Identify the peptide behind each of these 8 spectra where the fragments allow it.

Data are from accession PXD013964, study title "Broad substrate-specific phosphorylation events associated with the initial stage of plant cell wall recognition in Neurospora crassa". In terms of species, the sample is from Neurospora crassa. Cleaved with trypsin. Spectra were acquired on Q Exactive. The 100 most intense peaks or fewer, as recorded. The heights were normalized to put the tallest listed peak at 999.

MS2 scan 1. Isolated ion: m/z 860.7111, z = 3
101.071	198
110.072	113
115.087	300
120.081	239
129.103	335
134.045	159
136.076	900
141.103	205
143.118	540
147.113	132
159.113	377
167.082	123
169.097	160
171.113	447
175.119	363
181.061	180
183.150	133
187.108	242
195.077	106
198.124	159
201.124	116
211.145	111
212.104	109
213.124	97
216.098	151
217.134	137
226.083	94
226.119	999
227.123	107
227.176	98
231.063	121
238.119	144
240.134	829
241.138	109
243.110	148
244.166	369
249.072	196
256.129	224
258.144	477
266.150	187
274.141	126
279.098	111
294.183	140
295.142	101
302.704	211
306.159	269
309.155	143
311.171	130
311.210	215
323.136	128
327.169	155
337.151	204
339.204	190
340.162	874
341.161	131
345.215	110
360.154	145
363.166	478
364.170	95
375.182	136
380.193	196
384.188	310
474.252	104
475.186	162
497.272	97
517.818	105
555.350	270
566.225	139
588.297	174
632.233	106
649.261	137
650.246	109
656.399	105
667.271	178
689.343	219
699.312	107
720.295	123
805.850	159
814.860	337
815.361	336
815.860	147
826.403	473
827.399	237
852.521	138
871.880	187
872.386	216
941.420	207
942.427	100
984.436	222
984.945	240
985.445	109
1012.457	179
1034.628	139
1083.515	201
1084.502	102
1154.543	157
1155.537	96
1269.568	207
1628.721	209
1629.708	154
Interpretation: unidentified

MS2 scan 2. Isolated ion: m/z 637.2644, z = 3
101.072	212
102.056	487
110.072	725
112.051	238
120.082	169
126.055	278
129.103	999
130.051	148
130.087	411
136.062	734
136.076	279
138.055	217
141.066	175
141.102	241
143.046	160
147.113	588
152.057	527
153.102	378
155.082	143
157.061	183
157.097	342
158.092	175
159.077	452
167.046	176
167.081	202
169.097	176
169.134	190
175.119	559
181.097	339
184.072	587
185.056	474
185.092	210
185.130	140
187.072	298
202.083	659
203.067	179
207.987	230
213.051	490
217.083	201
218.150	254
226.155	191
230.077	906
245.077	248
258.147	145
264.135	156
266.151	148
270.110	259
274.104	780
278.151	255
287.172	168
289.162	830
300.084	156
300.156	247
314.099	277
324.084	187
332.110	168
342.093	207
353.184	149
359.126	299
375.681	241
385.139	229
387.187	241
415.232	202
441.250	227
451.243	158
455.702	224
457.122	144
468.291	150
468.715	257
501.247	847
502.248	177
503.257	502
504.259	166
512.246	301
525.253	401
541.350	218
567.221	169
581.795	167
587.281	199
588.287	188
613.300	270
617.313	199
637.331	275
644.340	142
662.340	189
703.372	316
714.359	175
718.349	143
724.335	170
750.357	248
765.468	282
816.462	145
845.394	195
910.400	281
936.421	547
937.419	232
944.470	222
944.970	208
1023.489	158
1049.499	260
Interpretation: not identified

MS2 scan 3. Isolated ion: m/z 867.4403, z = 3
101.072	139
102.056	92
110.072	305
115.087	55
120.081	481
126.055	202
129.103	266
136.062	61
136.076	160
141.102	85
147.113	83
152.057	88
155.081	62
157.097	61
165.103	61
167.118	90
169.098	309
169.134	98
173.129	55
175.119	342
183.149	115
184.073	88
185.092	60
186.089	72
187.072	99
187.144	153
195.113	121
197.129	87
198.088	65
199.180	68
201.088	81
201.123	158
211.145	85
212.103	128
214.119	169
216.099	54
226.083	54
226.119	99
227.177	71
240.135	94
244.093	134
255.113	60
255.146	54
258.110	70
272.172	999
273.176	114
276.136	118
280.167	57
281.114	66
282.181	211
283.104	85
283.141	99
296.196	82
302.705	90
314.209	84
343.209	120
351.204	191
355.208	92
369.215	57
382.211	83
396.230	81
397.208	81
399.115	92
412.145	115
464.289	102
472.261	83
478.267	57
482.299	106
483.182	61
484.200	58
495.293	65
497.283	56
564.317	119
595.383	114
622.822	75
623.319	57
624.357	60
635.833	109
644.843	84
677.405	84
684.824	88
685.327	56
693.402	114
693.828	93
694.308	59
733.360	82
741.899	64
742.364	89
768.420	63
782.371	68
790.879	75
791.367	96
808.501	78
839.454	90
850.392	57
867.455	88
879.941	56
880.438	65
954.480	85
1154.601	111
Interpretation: unknown

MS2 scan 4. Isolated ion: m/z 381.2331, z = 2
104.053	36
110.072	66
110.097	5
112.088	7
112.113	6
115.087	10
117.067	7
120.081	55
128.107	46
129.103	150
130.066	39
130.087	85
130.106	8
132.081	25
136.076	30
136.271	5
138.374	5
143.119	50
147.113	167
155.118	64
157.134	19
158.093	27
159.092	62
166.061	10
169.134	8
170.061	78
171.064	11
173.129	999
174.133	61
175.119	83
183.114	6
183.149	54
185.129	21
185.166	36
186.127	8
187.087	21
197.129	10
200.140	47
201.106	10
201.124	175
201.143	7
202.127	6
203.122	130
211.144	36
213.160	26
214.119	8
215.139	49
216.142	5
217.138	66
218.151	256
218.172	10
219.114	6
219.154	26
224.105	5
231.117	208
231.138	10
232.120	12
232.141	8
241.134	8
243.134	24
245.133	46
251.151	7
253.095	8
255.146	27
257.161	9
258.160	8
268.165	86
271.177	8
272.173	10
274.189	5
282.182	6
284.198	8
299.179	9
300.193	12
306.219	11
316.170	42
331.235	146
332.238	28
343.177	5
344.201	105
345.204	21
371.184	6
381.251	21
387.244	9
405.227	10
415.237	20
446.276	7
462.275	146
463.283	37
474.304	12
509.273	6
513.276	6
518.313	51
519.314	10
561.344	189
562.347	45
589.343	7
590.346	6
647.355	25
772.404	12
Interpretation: SLVMLAK [85%] or something else [15%]
Monoisotopic mass: 760.4517 Da; Intensity explained: 71%; Backbone bonds with an ion: 5 of 6; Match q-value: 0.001; Taxon: Neurospora crassa
Labelled peaks: 147.113 -> y1, 218.151 -> y2, 331.235 -> y3, 462.275 -> y4, 561.344 -> y5, 201.124 -> b2, 300.193 -> b3, 129.103 -> y1-H2O, 130.087 -> y1-NH3, 200.140 -> y2-H2O, 183.114 -> b2-H2O, 282.182 -> b3-H2O, 173.129 -> a2, 157.134 -> internal LA-CO, 185.129 -> internal LA, 185.166 -> internal LV-CO, 203.122 -> internal VM-CO, 213.160 -> internal LV, 217.138 -> internal ML-CO, 231.117 -> internal VM, 245.133 -> internal ML, 316.170 -> internal MLA, 344.201 -> internal LVM, 415.237 -> internal VMLA, 104.053 -> imm M, 130.106 -> y1-H2O+i, 174.133 -> a2+i, 201.143 -> y2-H2O+i, 202.127 -> b2+i, 219.154 -> y2+i, 232.120 -> internal VM+i, 332.238 -> y3+i, 345.204 -> internal LVM+i, 463.283 -> y4+i, 562.347 -> y5+i

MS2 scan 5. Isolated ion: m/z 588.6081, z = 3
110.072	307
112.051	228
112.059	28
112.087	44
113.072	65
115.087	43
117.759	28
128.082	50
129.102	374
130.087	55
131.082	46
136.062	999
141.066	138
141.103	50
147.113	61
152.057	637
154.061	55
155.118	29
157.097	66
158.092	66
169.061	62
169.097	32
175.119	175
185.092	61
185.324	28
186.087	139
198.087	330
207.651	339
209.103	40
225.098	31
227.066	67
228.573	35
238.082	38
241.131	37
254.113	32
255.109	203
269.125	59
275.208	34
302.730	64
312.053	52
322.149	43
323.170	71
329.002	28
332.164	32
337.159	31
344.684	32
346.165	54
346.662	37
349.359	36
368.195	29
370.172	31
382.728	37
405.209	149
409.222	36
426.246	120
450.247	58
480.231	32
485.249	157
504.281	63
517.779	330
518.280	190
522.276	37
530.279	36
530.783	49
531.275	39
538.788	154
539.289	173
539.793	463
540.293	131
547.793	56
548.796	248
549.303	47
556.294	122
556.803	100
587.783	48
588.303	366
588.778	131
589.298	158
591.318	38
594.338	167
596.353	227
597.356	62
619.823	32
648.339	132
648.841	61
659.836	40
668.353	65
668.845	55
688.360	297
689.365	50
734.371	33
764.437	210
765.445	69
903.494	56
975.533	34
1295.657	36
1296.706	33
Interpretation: T[Phospho]GGATPSHASKPSVGGSGK at M+1 [90%]
Monoisotopic mass: 1761.8047 Da; Intensity explained: 25%; Backbone bonds with an ion: 9 of 18
Labelled peaks: 147.113 -> y1, 405.209 -> y5, 504.281 -> y6, 591.318 -> y7, 688.360 -> y8, 344.684 -> y8(2+), 903.494 -> y10, 556.294 -> y12(2+), 1295.657 -> y14, 648.339 -> y14(2+), 734.371 -> y16(2+), 129.102 -> y1-H2O, 130.087 -> y1-NH3, 547.793 -> y12-NH3(2+), 141.066 -> b2-H3PO4, 198.087 -> b3-H3PO4, 269.125 -> b4-H3PO4, 370.172 -> b5-H3PO4, 346.165 -> b8-H3PO4(2+), 186.087 -> internal GGA, 322.149 -> internal PSH, 110.072 -> imm H, 648.841 -> y14(2+)+i, 689.365 -> y8+i

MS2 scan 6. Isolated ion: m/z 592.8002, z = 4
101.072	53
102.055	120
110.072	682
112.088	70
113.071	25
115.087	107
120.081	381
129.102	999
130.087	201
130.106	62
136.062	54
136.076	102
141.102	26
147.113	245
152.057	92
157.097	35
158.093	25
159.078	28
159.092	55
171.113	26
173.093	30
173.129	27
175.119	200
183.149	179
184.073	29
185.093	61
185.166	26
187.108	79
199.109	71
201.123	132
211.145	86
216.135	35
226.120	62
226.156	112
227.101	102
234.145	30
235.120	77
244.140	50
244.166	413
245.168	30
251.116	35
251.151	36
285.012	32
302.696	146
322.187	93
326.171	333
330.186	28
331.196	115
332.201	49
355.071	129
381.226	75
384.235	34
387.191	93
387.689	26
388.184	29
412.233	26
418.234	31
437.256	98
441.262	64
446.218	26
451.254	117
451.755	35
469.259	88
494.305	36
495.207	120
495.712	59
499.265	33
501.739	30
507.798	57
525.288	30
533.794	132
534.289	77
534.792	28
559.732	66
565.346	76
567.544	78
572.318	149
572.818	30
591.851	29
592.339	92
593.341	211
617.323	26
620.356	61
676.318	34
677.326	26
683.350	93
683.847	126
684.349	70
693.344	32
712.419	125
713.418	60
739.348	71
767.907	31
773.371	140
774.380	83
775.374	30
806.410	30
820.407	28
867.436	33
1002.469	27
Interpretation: not identified

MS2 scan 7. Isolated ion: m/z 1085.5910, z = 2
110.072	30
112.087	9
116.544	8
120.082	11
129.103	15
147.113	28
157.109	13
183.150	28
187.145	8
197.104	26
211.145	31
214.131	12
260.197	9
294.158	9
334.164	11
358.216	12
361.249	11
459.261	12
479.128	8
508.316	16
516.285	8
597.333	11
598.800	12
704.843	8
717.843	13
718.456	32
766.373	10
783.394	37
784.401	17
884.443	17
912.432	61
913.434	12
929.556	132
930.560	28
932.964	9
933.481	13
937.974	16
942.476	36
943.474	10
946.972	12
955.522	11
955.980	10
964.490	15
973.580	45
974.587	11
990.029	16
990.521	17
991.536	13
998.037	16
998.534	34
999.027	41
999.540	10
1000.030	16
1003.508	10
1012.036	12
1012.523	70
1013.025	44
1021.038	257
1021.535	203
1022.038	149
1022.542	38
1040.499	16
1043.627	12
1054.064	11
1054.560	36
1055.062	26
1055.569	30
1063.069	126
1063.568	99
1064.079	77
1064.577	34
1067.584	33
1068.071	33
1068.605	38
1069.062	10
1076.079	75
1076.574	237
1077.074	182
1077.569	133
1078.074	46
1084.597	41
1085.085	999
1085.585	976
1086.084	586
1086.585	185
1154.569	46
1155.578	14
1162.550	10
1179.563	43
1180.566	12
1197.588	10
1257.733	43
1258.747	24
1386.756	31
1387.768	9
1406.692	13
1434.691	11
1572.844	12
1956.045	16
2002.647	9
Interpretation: none found

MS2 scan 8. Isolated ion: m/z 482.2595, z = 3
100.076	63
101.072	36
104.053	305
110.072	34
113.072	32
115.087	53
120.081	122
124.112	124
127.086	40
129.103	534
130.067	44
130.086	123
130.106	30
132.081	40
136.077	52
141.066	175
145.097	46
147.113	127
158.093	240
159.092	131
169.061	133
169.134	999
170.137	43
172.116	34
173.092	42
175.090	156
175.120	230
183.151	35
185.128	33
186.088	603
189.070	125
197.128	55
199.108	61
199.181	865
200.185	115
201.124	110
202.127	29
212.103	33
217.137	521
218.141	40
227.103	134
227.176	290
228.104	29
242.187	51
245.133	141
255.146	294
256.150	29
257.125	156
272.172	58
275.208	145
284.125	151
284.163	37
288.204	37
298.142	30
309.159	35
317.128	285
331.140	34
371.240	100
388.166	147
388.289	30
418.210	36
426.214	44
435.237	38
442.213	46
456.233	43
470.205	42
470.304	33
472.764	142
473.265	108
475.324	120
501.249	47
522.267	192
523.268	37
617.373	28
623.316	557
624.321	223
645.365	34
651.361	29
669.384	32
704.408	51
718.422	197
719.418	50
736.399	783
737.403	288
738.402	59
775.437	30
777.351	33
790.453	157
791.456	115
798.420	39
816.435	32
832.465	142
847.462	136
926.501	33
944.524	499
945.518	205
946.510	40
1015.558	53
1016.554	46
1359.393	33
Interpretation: no confident match